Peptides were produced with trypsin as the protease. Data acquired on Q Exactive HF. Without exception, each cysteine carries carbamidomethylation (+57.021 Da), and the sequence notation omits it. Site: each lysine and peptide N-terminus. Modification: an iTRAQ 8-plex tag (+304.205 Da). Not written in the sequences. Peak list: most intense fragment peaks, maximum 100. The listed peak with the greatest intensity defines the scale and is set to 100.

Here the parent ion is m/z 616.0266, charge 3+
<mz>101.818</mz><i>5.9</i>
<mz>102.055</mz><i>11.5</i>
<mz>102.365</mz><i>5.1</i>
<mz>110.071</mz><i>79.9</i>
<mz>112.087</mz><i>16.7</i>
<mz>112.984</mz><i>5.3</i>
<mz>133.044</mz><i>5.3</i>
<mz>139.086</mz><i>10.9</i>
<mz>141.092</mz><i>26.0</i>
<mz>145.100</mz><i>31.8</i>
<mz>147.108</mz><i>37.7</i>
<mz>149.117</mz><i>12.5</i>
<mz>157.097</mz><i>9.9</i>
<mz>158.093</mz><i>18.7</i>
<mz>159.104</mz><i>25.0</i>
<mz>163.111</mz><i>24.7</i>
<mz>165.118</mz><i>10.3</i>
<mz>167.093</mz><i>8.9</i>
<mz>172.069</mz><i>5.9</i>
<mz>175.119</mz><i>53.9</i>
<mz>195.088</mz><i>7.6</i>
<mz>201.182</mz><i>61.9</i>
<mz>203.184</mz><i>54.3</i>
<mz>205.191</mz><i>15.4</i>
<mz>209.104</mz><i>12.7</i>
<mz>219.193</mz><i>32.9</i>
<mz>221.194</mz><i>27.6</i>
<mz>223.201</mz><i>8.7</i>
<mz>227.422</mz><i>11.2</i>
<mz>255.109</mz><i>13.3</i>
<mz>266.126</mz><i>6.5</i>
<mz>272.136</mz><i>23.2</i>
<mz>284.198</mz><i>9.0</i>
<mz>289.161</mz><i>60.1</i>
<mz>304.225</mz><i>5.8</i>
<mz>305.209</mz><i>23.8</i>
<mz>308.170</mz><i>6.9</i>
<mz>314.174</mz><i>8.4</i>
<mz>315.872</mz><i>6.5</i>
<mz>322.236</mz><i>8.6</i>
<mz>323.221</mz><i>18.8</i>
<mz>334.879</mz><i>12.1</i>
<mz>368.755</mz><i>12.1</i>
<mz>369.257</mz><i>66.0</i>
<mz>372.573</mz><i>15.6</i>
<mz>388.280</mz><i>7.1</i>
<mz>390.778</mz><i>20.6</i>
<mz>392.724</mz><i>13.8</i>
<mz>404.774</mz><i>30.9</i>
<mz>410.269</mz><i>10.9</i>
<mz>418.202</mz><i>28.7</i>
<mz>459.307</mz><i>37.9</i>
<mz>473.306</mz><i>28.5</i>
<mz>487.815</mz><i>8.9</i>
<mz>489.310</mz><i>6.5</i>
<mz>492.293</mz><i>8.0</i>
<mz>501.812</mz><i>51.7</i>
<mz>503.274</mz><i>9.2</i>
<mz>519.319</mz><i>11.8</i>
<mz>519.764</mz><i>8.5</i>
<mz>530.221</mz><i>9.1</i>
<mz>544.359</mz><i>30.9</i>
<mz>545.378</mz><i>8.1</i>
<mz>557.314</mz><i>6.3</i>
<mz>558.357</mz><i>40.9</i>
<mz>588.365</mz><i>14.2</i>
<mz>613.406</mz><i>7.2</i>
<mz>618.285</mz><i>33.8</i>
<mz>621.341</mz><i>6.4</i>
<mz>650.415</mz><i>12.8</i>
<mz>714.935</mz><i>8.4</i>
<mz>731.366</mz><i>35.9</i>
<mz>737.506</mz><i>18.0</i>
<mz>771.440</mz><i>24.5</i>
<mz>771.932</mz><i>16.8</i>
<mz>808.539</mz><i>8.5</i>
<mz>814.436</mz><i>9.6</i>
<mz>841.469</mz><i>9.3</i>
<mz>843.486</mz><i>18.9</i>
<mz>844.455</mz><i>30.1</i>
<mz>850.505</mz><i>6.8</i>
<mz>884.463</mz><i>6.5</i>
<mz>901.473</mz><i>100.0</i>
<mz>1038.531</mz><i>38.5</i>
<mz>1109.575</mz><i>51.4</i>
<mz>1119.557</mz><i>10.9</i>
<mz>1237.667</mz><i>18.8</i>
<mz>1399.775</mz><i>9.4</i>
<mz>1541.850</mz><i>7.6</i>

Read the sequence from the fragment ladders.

From precursor m/z 616.0266 and charge 3+, the neutral mass comes to 1845.058 Da.

y ions, from the C-terminus, starting at water plus a proton (19.018):
y1 175.119: +156.101 = R
y2 289.161: +114.042 = N
y3 418.202: +129.041 = E
y5 618.285: +200.083 = a gap that could be A + E
y6 731.366: +113.081 = L/I
y7 844.455: +113.089 = L/I
y8 901.473: +57.018 = G
y9 1038.531: +137.058 = H
y10 1109.575: +71.044 = A
Intact peptide (MH+) less the final y ion: 736.49 = K(+304.21) with the terminal +304.21

b ions read from the N-terminal end; the starting point is a proton (1.007):
b1 737.506: +736.499 = K(+304.21) with the terminal +304.21
b2 808.539: +71.033 = A

From these steps alone: KAHGLL<200.083>ENR. Each L may be isoleucine.

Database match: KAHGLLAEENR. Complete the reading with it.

- AE: calculated 200.080, observed 200.083
Calculated mass 1845.068 Da; observed 1845.058 Da.

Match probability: 0.99
Fragment assignments:
- y_1, 175.119
- y_2, 289.161
- y_3, 418.202
- y_5, 618.285
- y_6, 731.366
- y_7, 844.455
- y_8, 901.473
- y_9, 1038.531
- y_9 2+, 519.764
- y_10, 1109.575
- b_1, 737.506
- b_1 2+, 369.257
- b_2, 808.539
- b_2 2+, 404.774
- b_3 2+, 473.306
- b_4 2+, 501.812
- b_5 2+, 558.357
- b_7 2+, 650.415
- b_8 2+, 714.935
- y_1-NH3, 158.093
- y_2-NH3, 272.136
- y_4-NH3, 530.221
- y_8-NH3, 884.463
- internal HG-CO, 167.093
- internal HG, 195.088
- internal AH, 209.104
- internal AHG, 266.126
- internal GLL, 284.198
- internal HGL, 308.170
- imm. E, 102.055
- imm. H, 110.071
- imm. R-NH3, 112.087
- tag ion, 305.209